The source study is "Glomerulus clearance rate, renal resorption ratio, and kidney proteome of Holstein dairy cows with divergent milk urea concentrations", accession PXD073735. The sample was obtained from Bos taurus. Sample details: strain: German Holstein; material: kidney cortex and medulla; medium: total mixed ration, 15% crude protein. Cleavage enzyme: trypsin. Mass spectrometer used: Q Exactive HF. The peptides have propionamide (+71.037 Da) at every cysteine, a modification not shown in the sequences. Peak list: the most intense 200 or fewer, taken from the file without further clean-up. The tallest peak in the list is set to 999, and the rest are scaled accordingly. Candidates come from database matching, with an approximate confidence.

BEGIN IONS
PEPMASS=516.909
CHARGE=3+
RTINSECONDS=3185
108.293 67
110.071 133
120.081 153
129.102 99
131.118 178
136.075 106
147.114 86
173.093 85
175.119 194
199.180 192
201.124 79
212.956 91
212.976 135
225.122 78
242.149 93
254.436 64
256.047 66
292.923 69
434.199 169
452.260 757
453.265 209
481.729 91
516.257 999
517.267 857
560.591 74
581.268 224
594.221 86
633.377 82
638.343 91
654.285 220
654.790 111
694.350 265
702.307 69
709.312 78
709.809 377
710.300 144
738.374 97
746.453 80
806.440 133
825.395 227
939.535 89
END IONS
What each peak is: 175.119 y1 +R, 434.199 y4 +GSD, 581.268 y5 +F, 694.350 y6 +L, 825.395 y7 +M, 481.729 y8^2+ +H, 654.285 y11^2+ +DET, 242.149 b2 +LQ, 709.312 y12-H2O^2+, 709.809 y12-NH3^2+, 225.122 b2-NH3, 110.071 imm(H), 120.081 imm(F), 654.790 y11^2+ isotope
Putative peptide: LQDETHMLFGSDR, 0.99
Molecular formula: C65H101N19O23S
Calculated mass: 1547.7038 Da
Share of listed intensity explained: 32%
Protein: Glutathione S-transferase kappa (GSTK1, A0AAA9TW47)
Taxon: Bos taurus
Specificity: one end was not made by the enzyme
Order not shown by the fragments: L1-Q2, D3-T5, G10-D12